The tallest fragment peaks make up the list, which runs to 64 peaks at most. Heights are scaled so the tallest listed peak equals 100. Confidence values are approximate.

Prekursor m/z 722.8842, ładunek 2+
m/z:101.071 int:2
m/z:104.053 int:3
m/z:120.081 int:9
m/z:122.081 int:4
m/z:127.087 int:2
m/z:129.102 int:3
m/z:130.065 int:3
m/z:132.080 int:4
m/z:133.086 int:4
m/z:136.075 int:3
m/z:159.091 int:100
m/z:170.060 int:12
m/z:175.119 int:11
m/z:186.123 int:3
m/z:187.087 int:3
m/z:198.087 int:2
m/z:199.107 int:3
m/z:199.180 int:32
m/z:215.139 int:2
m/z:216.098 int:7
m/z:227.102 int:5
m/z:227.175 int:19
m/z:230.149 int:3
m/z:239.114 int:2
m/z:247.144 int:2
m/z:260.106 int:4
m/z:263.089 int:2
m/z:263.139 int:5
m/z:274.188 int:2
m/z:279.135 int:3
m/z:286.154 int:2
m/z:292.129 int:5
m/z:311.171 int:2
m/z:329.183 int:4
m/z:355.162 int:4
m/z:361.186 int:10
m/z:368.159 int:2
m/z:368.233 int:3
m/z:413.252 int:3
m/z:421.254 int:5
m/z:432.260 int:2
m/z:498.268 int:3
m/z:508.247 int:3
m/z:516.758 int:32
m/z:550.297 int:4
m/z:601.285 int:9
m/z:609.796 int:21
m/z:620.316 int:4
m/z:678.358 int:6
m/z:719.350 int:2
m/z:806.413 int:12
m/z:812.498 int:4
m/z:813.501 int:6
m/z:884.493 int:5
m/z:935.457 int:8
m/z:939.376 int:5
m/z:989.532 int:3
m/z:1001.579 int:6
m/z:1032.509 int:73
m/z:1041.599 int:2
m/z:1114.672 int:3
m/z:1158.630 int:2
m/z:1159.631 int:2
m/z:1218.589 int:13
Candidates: {"LIWPEQQEFVR": "99%"}
Modifications: none
Theoretical neutral mass: 1443.7510 Da
Error: +1.9 ppm
Intensity explained: 71%
Bond coverage: 9 of 10
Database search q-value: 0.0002
Protein: Phytyl ester synthase 1, chloroplastic (PES1, Q9ZVN2)
Observed mass: 1443.754 Da
Order taken from the database: none
Fragment matches: imm Q = 101.071, imm F = 120.081, imm W = 159.091, y1 = 175.119, internal PE-CO = 199.107, a2 = 199.180, internal PE = 227.102, b2 = 227.175, internal FV = 247.144, y2 = 274.188, internal PEQ = 355.162, b3 = 413.252, y3 = 421.254, y8-NH3(2+) = 508.247, y8(2+) = 516.758, y4 = 550.297, y9-NH3(2+) = 601.285, y9(2+) = 609.796, y5 = 678.358, y6 = 806.413, y7 = 935.457, y8 = 1032.509, y9 = 1218.589

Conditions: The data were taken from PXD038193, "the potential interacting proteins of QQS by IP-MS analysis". The sample under study is from Arabidopsis thaliana. Conditions of this sample: material: anthers; time: flower stage 12-15; genotype: QQS overexpression (35S:QQS-GFP); extract: anti-GFP immunoprecipitation. The digestion used trypsin. Fragment spectra were generated by HCD and measured on LTQ.